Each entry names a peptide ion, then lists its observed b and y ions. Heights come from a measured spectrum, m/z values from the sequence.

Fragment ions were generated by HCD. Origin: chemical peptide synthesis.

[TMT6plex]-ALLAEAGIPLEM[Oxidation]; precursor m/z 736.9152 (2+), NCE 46
166.053; 42% "y1+"
295.096; 16% "y2+"
301.207; 72% "b1+"
408.180; 7% "y3+"
414.291; 100% "b2+"
505.233; 14% "y4+"
527.375; 85% "b3+"
598.413; 59% "b4+"
727.455; 70% "b5+"
798.492; 34% "b6+"
855.514; 42% "b7+"
968.598; 2% "b8+"

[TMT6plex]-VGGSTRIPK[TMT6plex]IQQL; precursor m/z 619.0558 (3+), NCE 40
132.102; 14% "y1+"
260.160; 18% "y2+"
329.239; 73% "b1+"
386.260; 68% "b2+"
388.219; 5% "y3+"
394.235; 100% "b6++"
443.282; 32% "b3+"
450.777; 9% "b7++"
478.311; 5% "y6++"
530.314; 50% "b4+"
631.361; 23% "b5+"
677.932; 5% "b9++"
706.943; 5% "y10++"
734.474; 5% "b10++"
735.454; 5% "y11++"
763.964; 36% "y12++"
787.462; 9% "b6+"
798.503; 14% "b11++"
858.561; 9% "y5+"
955.614; 55% "y6+"
997.599; 9% "b8+"
1068.698; 9% "y7+"

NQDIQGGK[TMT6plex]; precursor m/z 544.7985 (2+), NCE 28
243.109; 45% "b2+"
358.136; 72% "b3+"
376.276; 13% "y1+"
433.297; 21% "y2+"
471.220; 39% "b4+"
490.319; 100% "y3+"
599.278; 10% "b5+"
618.377; 98% "y4+"
731.461; 33% "y5+"
846.488; 44% "y6+"

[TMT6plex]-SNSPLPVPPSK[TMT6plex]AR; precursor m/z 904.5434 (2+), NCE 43
175.119; 57% "y1+"
246.156; 8% "y2+"
317.202; 56% "b1+"
431.245; 73% "b2+"
442.779; 20% "y6++"
518.277; 100% "b3+"
615.330; 11% "b4+"
728.414; 83% "b5+"
787.499; 16% "y5+"
884.552; 89% "y6+"
924.535; 19% "b7+"
983.620; 8% "y7+"
1080.673; 57% "y8+"
1193.757; 7% "y9+"
1290.810; 22% "y10+"
1377.842; 6% "y11+"